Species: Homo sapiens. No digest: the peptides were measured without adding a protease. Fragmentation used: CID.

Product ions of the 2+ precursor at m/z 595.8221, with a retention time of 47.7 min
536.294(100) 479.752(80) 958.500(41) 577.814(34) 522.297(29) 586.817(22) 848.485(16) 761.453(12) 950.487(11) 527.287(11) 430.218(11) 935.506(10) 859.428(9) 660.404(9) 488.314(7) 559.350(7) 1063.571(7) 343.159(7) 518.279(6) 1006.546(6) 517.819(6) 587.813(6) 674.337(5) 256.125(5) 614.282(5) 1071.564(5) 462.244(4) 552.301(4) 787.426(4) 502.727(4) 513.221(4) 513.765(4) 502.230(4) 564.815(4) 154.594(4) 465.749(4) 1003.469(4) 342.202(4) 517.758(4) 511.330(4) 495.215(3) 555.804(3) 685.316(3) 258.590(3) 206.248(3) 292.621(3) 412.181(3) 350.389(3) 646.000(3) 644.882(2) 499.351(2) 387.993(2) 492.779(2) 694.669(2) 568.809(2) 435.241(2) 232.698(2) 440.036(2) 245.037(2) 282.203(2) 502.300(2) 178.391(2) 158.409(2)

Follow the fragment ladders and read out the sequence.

The precursor m/z of 595.8221 at charge 2+ translates to a neutral mass of 1189.630 Da.

y series, read from the C-terminus, starting from water plus a proton (19.018):
y? 488.314: +469.296 = unidentified residues
y? 559.350: +71.036 = A
y? 660.404: +101.054 = T
y? 761.453: +101.049 = T
y? 848.485: +87.032 = S
y? 935.506: +87.021 = S
y? 1006.546: +71.040 = A
Last y ion to whole peptide (MH+): 184.09 = a gap (could be P + S, in either order)

We read the b series from the N-terminus, starting from a proton (1.007):
b? 256.125: +255.118 = unidentified residues
b? 343.159: +87.034 = S
b? 859.428: +516.269 = unidentified residues
b? 958.500: +99.072 = V
b? 1071.564: +113.064 = L/I
From the last b ion to the whole peptide (MH+, less water): 101.06 = T

Joining the ladders at b 859.428 and y 488.314: 156.10 = R

Putting the steps together: [184.09 Da]ASSTTARVLT. This is not a full sequence. Read L as L or I.

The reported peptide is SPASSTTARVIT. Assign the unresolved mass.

The gap of 184.09 is SP, calculated 184.085.
Calculated mass 1189.630 Da; observed 1189.630 Da.

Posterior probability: 0.99
Identified fragments:
| m/z | ion |
|---|---|
| 488.314 | y4 |
| 559.350 | y5 +A |
| 660.404 | y6 +T |
| 761.453 | y7 +T |
| 848.485 | y8 +S |
| 935.506 | y9 +S |
| 1006.546 | y10 +A |
| 552.301 | y11^2 +P |
| 256.125 | b3 +SPA |
| 343.159 | b4 +S |
| 859.428 | b9 |
| 430.218 | b9^2 |
| 958.500 | b10 +V |
| 479.752 | b10^2 |
| 1071.564 | b11 +I |
| 536.294 | b11^2 |
| 412.181 | b5-H2O |
| 513.221 | b6-H2O |
| 614.282 | b7-H2O |
| 685.316 | b8-H2O |
| 527.287 | b11-H2O^2 |
| 586.817 | p-H2O^2 |